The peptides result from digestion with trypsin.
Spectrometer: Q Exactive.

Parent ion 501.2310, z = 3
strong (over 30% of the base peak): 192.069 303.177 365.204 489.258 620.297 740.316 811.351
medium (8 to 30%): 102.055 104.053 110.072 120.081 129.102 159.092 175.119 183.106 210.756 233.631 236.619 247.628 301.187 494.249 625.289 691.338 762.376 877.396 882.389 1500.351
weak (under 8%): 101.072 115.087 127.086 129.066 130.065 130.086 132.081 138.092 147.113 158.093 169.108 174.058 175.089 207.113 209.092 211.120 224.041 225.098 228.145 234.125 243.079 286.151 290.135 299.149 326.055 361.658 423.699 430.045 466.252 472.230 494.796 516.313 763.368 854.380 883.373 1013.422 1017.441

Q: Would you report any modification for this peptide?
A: No.

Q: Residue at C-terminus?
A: R, arginine.

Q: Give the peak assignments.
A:
y1 +R 175.119
y3 +GA 303.177
y4 +W 489.258
y5 +M 620.297
y6 +A 691.338
y7 +A 762.376
y8 +D 877.396
b2 +RA 228.145
b3 +H 365.204
b3²⁺ 183.106
b4 +E 494.249
b4²⁺ 247.628
b5 +M 625.289
b6 +D 740.316
b7 +A 811.351
b8 +A 882.389
b9 +M 1013.422
y1-NH3 158.093
y3-NH3 286.151
y4-NH3 472.230
y4-NH3²⁺ 236.619
b2-NH3 211.120
b6-H2O²⁺ 361.658
a4 466.252
GA-CO internal 101.072
GA internal 129.066
E immonium 102.055
M immonium 104.053
H immonium 110.072
W immonium 159.092

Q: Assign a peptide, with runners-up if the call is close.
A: RAHEMDAAMWGAR (99%)

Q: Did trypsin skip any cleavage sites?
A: The enzyme failed to cut after R1, giving a count of 1.